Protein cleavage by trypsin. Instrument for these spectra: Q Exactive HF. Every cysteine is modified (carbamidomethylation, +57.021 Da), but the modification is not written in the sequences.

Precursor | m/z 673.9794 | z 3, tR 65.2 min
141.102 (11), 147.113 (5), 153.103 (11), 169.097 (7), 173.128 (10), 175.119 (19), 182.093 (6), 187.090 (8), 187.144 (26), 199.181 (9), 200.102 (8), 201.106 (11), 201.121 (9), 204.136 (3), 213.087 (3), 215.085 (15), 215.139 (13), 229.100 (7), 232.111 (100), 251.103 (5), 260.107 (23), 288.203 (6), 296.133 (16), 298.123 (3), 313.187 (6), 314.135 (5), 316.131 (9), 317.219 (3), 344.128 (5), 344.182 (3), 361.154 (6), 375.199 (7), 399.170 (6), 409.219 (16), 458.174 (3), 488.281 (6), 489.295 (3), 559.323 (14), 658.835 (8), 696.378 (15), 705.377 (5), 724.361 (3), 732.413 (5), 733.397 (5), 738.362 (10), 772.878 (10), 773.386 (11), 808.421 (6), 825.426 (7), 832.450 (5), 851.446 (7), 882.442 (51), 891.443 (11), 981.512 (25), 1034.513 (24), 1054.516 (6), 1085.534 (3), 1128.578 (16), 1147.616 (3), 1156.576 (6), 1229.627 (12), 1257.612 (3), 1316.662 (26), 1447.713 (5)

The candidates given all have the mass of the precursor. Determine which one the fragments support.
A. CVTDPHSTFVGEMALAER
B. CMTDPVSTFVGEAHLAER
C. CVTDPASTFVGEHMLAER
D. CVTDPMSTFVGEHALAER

The peptide is CVTDPMSTFVGEHALAER (D). Count of matched b and y ions: 10 for A, 11 for B, 8 for C and 17 for D.

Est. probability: 99%
Assigned peaks: internal VT-CO (173.13), y_1 (175.12), internal PM-CO (201.11), internal VT (201.12), internal DP (213.09), internal PM (229.10), a_2 (232.11), b_2 (260.11), internal PMS-H2O (298.12), internal TDP (314.14), internal PMS (316.13), internal DPM (344.13), b_3 (361.15), y_3 (375.20), b_4-H2O (458.17), y_4 (488.28), y_5 (559.32), y_12(2+) (658.84), y_6 (696.38), y_13(2+) (724.36), y_14(2+) (772.88), y_14(2+) 13C (773.39), y_7 (825.43), y_8 (882.44), y_9 (981.51), y_10 (1128.58), y_11 (1229.63), y_12 (1316.66), y_13 (1447.71)